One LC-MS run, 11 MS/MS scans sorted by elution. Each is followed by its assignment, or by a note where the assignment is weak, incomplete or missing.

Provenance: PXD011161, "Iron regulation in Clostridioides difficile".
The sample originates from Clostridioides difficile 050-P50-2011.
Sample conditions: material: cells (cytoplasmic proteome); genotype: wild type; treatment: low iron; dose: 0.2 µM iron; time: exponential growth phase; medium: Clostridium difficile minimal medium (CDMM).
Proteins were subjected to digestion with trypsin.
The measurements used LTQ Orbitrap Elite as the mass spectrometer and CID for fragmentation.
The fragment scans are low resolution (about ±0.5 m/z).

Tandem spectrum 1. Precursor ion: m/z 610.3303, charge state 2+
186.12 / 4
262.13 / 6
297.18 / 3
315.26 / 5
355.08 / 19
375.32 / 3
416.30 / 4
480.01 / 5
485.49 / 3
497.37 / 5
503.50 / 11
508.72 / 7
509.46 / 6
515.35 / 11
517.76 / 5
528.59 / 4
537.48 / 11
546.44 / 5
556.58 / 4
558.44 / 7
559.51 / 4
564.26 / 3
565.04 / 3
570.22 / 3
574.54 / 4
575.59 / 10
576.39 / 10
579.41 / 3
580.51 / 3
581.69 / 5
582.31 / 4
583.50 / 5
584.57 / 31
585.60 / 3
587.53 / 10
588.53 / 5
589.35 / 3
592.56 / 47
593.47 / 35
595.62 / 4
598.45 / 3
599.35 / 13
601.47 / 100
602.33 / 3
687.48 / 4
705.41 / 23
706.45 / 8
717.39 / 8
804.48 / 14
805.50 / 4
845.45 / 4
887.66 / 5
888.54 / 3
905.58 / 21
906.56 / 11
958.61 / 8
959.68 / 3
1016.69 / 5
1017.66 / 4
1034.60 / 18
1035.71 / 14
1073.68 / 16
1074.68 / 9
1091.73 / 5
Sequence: GKETVSDKIDK, 99%
Annotated peaks:
- y2, 262.13
- y3, 375.32
- y4, 503.50
- y6, 705.41
- y7, 804.48
- y8, 905.58
- y9, 1034.60
- b2, 186.12
- b3, 315.26
- b4, 416.30
- b5, 515.35
- b7, 717.39
- b8, 845.45
- b9, 958.61
- b10, 1073.68
- b10^2, 537.48
- y6-H2O, 687.48
- b3-H2O, 297.18
- b5-H2O, 497.37
- parent-H2O^2, 601.47
- y6 isotope, 706.45
- y7 isotope, 805.50
- y8 isotope, 906.56
- b9 isotope, 959.68
- y9 isotope, 1035.71
- b10 isotope, 1074.68

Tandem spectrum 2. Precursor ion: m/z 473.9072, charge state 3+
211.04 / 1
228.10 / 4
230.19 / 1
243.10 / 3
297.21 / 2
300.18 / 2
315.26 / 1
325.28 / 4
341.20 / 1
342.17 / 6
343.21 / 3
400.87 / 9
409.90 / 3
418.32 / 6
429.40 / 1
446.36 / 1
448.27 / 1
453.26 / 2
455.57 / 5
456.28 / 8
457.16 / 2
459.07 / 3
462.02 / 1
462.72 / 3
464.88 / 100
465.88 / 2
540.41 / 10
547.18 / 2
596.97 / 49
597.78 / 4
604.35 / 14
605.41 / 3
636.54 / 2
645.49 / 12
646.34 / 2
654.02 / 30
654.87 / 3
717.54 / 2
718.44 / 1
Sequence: INLEDGGKQSSGSK, 90%
Annotated peaks:
- y5, 464.88
- y9^2, 418.32
- y11^2, 540.41
- y12^2, 596.97
- y13^2, 654.02
- b2, 228.10
- b4-NH3, 453.26
- y5 isotope, 465.88

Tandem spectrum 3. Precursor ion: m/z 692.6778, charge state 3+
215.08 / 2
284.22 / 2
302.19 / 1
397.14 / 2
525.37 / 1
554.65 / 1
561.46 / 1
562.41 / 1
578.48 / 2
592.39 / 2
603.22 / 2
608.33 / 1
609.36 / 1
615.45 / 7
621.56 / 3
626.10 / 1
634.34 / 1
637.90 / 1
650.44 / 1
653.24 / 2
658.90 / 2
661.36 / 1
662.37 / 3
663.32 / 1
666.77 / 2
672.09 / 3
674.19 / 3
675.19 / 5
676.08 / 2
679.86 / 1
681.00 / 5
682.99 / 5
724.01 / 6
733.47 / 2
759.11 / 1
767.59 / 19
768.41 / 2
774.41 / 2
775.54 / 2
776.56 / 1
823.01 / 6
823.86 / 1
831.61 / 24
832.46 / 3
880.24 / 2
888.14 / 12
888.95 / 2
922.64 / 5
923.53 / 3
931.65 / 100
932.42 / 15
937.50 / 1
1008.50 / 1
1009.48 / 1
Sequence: TLSLQSANEINNTEEREK, 90%
Annotated peaks:
- y12^2, 724.01
- y13^2, 767.59
- y14^2, 831.61
- y15^2, 888.14
- y16^2, 931.65
- y6-NH3, 774.41
- y16-H2O^2, 922.64

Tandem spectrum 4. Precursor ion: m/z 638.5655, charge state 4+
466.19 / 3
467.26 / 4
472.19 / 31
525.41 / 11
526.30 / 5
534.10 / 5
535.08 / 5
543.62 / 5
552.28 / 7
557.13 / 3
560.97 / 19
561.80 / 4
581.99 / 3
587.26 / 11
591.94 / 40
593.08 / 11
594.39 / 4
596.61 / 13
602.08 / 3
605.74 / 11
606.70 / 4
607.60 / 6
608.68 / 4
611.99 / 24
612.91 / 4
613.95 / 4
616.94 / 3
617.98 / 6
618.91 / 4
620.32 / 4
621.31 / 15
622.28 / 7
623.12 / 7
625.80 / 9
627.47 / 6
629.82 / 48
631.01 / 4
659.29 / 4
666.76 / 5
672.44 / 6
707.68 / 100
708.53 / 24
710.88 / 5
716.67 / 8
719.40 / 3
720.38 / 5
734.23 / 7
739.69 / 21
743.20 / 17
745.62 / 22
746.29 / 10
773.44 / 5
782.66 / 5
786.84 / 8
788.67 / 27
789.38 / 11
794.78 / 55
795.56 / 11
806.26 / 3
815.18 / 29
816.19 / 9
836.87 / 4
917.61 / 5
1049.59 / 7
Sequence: GLFSNEAGM(ox)GSAPNAAATAHVTHPVK, 90%
Annotated peaks:
- y14^2, 707.68
- y14^3, 472.19
- y15^2, 743.20
- y16^2, 786.84
- y17^2, 815.18
- y19^3, 611.99
- y23^3, 745.62
- y24^3, 794.78
- b7, 719.40
- b16^2, 746.29

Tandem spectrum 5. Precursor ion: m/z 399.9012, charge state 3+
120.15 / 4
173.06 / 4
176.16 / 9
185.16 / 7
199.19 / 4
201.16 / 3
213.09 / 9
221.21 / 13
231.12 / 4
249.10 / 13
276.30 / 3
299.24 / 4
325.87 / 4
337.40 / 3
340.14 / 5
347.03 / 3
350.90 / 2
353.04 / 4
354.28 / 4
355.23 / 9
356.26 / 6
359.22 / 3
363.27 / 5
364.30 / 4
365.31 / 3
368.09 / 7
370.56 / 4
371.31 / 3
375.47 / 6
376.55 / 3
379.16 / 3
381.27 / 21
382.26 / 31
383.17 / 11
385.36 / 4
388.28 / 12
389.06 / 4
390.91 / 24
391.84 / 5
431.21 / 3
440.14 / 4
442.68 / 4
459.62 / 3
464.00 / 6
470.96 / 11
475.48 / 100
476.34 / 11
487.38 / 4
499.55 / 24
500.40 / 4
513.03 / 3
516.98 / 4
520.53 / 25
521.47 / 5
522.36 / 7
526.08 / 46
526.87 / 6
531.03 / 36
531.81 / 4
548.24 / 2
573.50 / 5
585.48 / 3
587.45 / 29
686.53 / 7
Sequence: FTAEVYVLKK, 99%
Annotated peaks:
- y3, 388.28
- y4, 487.38
- y8^2, 475.48
- y9^2, 526.08
- b2, 249.10
- b5, 548.24
- a2, 221.21

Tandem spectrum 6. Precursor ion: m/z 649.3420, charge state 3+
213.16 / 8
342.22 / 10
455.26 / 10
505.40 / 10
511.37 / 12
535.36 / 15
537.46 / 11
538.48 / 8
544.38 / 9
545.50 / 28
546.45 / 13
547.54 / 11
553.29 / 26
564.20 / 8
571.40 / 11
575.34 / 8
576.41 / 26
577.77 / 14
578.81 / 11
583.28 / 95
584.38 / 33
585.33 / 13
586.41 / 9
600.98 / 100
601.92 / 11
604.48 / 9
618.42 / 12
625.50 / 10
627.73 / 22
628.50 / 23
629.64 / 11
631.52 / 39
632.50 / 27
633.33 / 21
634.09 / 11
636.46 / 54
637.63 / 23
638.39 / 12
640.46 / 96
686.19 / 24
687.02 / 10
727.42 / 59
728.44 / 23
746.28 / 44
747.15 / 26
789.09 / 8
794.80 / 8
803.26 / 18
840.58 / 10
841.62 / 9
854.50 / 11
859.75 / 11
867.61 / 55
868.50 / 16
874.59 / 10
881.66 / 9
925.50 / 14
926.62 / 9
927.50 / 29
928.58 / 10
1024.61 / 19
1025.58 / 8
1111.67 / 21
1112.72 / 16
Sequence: VLELGKDVAM(ox)QVAAM(ox)NPK, 99%
Annotated peaks:
- y4, 505.40
- y5, 576.41
- y8, 874.59
- y9^2, 511.37
- y15^2, 803.26
- y16^2, 867.61
- b2, 213.16
- b3, 342.22
- b4, 455.26
- b6, 640.46
- b8, 854.50
- b9, 925.50
- b11^2, 600.98
- b13^2, 686.19
- y7 or y14^2, 746.28
- b9 isotope, 926.62

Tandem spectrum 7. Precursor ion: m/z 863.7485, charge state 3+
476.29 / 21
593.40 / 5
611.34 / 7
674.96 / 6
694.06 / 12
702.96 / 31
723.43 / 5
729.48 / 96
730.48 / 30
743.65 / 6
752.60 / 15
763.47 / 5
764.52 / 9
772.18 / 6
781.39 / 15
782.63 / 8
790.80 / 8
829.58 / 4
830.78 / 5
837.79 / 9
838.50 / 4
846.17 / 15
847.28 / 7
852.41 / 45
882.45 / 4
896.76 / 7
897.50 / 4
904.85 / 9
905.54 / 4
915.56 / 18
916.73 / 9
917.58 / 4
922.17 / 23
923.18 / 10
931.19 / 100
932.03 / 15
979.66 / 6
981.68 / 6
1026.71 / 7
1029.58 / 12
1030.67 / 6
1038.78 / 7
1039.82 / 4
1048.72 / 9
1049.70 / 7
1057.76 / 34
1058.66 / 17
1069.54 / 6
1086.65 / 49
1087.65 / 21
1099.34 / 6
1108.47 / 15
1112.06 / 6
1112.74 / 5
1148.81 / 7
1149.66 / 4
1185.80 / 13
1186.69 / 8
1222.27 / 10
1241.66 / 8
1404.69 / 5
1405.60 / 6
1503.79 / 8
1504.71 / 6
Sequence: TTM(ox)FNGLTGSSQYVGNWPGVTVEK, 90%
Annotated peaks:
- y4, 476.29
- y7, 729.48
- y8, 915.56
- y9, 1029.58
- y10, 1086.65
- y12^2, 674.96
- y17^2, 904.85
- b5, 611.34
- b7, 781.39
- b8, 882.45
- b12, 1241.66
- b13, 1404.69
- b13^2, 702.96
- b14, 1503.79
- b14^2, 752.60
- b16^2, 837.79
- b17^2, 931.19
- b18^2, 979.66
- b20^2, 1057.76
- b21^2, 1108.47
- b23^2, 1222.27
- y8-H2O, 897.50
- y10-NH3, 1069.54
- b7-H2O, 763.47
- b13-H2O^2, 694.06
- b17-H2O^2, 922.17
- b20-H2O^2, 1048.72
- y11 or y22-NH3^2, 1185.80
- y7 isotope, 730.48
- y8 isotope, 916.73
- y9 isotope, 1030.67
- y10 isotope, 1087.65
- b14 isotope, 1504.71

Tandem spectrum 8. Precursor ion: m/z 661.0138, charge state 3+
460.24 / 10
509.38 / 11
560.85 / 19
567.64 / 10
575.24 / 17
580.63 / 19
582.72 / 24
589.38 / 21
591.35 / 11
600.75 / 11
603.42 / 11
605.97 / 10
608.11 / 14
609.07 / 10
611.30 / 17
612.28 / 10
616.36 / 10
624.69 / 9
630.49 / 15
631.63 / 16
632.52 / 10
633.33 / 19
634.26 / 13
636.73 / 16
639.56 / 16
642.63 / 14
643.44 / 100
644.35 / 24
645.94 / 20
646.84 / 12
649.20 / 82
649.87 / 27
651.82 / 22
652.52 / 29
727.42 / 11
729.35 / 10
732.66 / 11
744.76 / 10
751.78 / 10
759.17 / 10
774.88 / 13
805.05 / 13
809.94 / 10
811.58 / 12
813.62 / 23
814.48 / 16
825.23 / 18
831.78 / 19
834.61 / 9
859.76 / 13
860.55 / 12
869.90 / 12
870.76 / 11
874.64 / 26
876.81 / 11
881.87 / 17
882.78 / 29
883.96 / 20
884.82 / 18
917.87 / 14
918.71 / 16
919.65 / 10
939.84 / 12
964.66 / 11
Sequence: LSSSTITDIVSNTSIEVSK, 60%; or another sequence or form, 40%
Annotated peaks:
- y5, 575.24
- b6, 589.38
- b10^2, 509.38
- b17^2, 874.64

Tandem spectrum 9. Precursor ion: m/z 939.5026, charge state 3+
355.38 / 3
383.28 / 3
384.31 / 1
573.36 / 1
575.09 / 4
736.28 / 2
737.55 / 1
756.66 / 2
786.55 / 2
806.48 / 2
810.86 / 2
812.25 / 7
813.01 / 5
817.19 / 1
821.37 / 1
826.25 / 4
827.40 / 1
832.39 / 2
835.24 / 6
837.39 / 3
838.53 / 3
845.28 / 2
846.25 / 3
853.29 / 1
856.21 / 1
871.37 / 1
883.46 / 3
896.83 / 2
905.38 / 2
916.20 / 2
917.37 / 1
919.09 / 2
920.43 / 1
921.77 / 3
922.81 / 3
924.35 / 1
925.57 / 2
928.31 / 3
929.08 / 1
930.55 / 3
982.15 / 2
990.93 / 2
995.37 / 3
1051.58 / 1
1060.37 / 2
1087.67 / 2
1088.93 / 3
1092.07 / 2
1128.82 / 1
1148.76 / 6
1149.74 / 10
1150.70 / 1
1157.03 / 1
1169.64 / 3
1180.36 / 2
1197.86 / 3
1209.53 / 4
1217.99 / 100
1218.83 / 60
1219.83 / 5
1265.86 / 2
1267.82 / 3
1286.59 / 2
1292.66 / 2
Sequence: LGLVPYGEIRVPSESAPTLTYNNIGR, 90%
Annotated peaks:
- y7, 837.39
- y10, 1148.76
- y10^2, 575.09
- y15^2, 810.86
- y20^2, 1087.67
- y22^2, 1217.99
- b4, 383.28
- b11, 1197.86
- b16^2, 835.24
- a4, 355.38

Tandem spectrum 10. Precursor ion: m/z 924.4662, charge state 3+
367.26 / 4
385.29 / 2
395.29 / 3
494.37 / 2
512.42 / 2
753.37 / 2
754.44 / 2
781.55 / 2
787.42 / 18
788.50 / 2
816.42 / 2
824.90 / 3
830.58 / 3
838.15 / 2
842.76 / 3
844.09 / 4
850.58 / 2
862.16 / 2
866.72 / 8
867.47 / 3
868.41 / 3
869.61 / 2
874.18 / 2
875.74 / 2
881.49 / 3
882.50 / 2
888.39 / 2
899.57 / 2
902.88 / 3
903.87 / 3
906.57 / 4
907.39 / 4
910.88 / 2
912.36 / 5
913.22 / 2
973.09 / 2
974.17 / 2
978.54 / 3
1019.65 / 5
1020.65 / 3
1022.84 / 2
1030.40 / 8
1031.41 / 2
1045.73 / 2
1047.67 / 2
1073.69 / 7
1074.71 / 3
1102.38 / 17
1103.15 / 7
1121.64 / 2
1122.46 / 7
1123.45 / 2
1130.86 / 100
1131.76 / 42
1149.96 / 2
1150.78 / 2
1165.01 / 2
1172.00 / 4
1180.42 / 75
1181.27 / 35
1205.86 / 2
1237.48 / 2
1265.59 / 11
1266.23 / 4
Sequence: EIGIVGGSNNVSSQIENQLADIDKDR, 90%
Annotated peaks:
- y15^2, 866.72
- y17^2, 973.09
- y18^2, 1030.40
- y20^2, 1102.38
- y21^2, 1130.86
- y22^2, 1180.42
- y22^3, 787.42
- y24^2, 1265.59
- b4-H2O, 395.29
- b5-H2O, 494.37

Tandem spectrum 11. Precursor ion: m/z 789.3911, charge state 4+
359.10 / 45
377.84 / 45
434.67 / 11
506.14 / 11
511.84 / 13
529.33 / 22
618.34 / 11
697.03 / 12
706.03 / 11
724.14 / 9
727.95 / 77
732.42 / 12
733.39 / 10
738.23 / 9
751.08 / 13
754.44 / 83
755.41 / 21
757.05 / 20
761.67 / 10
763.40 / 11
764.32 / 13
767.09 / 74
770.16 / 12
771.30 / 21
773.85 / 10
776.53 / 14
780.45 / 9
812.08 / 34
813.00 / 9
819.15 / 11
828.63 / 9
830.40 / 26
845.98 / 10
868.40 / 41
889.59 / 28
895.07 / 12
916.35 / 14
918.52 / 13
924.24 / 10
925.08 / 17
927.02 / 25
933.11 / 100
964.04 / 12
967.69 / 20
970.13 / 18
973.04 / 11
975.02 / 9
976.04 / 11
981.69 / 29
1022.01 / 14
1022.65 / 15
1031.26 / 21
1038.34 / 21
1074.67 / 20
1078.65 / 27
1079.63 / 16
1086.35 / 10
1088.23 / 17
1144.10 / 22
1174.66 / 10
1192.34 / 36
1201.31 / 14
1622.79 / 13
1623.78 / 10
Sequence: VLPEEDM(ox)PFM(ox)ENGTPLDIILNPQGIPSR, 90%
Annotated peaks:
- y3, 359.10
- y5, 529.33
- y7, 754.44
- y7^2, 377.84
- y8, 868.40
- y9, 981.69
- y14^2, 767.09
- y16^2, 845.98
- y18^2, 967.69
- b7, 830.40
- b9, 1074.67
- b14, 1622.79
- b14^2, 812.08
- b18^2, 1031.26
- b20^2, 1144.10
- b21^2, 1201.31
- b18-H2O^2, 1022.01
- b19-H2O^2, 1078.65
- b21-H2O^2, 1192.34
- y7 isotope, 755.41
- b14 isotope, 1623.78